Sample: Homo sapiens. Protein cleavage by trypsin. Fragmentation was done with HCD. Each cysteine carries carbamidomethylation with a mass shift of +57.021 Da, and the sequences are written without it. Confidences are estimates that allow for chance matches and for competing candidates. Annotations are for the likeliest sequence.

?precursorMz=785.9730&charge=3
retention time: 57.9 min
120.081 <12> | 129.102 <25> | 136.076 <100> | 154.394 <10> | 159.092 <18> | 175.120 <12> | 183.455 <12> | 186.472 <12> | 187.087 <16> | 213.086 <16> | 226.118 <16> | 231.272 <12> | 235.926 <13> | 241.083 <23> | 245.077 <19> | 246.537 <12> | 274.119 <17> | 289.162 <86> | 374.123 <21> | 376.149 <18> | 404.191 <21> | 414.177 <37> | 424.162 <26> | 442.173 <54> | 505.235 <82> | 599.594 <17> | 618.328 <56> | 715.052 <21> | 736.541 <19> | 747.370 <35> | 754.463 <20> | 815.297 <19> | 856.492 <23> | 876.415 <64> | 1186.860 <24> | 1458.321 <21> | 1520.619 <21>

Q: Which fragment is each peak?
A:
ion	m/z
imm. Y	136.076
y2	289.162
y4	505.235
y7	876.415
y5	618.328
b4	442.173
a4	414.177
y6	747.370
b4-H2O	424.162
y3	404.191
int(EDE)	374.123
b7	815.297
int(ED)	245.077
imm. W	159.092
int(SW)	274.119
y1	175.120

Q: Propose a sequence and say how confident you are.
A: [-17.0265]-QGSWEDEEEDYEEELTDNR
Probability: 0.99

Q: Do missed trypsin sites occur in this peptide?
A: It has none.

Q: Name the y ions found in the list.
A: y1, y2, y3, y4, y5, y6 and y7.